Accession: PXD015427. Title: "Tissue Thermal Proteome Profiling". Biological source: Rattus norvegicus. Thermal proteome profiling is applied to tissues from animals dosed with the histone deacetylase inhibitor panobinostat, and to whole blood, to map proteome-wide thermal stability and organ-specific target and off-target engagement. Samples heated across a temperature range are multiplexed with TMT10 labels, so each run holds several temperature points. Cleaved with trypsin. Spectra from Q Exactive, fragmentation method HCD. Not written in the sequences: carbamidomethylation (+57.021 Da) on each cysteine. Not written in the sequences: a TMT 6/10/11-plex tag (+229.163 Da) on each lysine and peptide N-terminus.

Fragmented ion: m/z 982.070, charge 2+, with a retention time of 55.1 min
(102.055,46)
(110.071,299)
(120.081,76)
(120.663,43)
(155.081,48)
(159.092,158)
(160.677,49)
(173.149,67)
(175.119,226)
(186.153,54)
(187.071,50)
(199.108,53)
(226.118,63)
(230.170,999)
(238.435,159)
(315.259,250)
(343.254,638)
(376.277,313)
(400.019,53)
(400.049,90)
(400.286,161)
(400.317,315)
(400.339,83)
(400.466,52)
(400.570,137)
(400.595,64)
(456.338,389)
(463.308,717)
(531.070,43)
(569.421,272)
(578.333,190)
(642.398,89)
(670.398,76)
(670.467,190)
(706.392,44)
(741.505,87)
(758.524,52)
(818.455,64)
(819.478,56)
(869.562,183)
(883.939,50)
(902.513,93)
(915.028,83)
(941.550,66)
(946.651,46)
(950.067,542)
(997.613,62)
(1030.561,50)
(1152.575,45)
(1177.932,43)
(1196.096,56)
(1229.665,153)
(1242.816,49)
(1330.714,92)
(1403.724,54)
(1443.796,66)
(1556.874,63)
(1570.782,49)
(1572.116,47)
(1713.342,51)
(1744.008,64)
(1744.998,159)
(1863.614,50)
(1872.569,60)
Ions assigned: 376.277 = y1 +K, 463.308 = y2 +S, 578.333 = y3 +D, 706.392 = y4 +Q, 819.478 = y5 +L, 343.254 = b1 +L, 456.338 = b2 +L, 569.421 = b3 +L, 670.467 = b4 +T, 741.505 = b5 +A, 869.562 = b6 +Q, 997.613 = b7 +Q, 902.513 = y6-CH4SO, 1229.665 = y9-CH4SO, 1330.714 = y10-CH4SO, 1443.796 = y11-CH4SO, 1556.874 = y12-CH4SO, 315.259 = a1, 950.067 = precursor-CH4SO^2, 230.170 = intact tag
Ranked matches:
1. LLLTAQQM[+15.9949]LQDSK | firm
Mods: oxidation on M8
Calculated mass: 1962.1225 Da
Bonds covered: 12 of 12
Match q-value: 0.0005
Observed mass: 1962.125 Da
Stretches of unproven order: none